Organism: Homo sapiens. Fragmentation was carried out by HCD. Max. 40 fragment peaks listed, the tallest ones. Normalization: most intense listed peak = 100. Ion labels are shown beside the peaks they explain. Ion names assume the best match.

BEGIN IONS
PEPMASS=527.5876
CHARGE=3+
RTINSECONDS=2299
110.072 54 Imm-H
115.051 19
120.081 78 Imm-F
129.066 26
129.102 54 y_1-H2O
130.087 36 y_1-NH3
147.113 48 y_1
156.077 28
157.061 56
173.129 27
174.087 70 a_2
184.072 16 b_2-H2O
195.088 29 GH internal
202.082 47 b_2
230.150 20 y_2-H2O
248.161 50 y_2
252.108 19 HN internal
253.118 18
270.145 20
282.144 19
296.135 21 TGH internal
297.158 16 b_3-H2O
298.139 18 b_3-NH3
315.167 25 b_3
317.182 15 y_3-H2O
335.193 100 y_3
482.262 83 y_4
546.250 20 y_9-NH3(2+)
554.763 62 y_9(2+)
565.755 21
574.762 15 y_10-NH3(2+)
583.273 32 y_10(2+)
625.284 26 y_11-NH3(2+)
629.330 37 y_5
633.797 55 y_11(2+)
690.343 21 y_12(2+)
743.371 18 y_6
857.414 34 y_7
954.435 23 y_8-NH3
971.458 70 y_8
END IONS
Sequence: NSLTGHNNNFFSTK
Confidence: 99%
Mods: none; Elemental formula: C68H101N21O23; Calculated mass: 1579.7379 Da; Intensity explained: 84%; Backbone bonds with an ion: 12 of 13; From protein: Ficolin-1 (FCN1, O00602); Residues: 246-259; Order not shown by the fragments: N1-S2